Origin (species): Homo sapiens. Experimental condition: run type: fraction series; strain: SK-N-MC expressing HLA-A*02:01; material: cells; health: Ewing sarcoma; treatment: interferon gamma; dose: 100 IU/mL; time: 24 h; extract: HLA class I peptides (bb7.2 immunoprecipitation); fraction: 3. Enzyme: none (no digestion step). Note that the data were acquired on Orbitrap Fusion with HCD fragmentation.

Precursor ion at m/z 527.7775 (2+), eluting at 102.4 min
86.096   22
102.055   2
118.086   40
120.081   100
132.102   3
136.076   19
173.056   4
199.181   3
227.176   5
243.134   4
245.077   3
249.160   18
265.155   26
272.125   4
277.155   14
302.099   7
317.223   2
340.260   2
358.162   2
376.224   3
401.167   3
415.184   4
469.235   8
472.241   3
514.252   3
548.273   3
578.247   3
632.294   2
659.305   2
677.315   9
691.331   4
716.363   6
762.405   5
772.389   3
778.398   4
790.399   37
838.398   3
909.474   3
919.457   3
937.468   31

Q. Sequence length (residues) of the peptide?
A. 9 residues.

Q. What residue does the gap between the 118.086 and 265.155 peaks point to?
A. Here the gap is 147.069, a match for phenylalanine (F) with its residue mass of 147.068.

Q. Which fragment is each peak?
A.
- 118.086: y1
- 265.155: y2
- 778.398: y7
- 277.155: b2
- 376.224: b3
- 548.273: b5
- 677.315: b6
- 790.399: b7
- 937.468: b8
- 659.305: b6-18
- 772.389: b7-18
- 919.457: b8-18
- 249.160: a2
- 762.405: a7
- 909.474: a8
- 173.056: int. GD
- 243.134: int. EL
- 245.077: int. DE
- 272.125: int. VGD
- 302.099: int. GDE
- 358.162: int. DEL
- 401.167: int. VGDE
- 415.184: int. GDEL
- 86.096: imm(L/I)
- 102.055: imm(E)
- 120.081: imm(F)
- 136.076: imm(Y)

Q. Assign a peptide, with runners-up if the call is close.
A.
  YLVGDELFV [99%]